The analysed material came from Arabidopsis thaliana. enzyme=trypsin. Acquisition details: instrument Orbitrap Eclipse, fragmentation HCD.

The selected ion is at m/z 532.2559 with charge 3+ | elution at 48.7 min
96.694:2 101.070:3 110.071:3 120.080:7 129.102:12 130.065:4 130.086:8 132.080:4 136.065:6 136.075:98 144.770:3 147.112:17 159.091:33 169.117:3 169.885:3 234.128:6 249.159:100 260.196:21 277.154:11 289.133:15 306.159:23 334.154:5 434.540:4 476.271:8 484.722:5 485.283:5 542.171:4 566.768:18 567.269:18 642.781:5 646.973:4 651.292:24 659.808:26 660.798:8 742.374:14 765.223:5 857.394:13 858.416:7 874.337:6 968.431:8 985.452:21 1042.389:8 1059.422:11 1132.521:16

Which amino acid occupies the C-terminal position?
K, that is, lysine.

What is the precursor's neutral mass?
By the relation M = (m/z − 1.00728) × 3, M is 1593.746 Da.

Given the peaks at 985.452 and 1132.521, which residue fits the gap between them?
Peak-to-peak difference 147.069; matches phenylalanine (F), residue mass 147.068.

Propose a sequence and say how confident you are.
YIWFQDHESELK, secure

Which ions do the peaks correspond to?
101.070 (Imm-Q), 110.071 (Imm-H), 120.080 (Imm-F), 129.102 (y_1-H2O), 130.086 (y_1-NH3), 136.075 (Imm-Y), 147.112 (y_1), 159.091 (Imm-W), 249.159 (a_2), 260.196 (y_2), 277.154 (b_2), 306.159 (int(WF-CO)), 334.154 (int(WF)), 476.271 (y_4), 484.722 (y_8-NH3++), 566.768 (y_9++), 567.269 (y_9++ isotope), 651.292 (y_10-NH3++), 659.808 (y_10++), 742.374 (y_6), 857.394 (y_7), 968.431 (y_8-NH3), 985.452 (y_8), 1132.521 (y_9)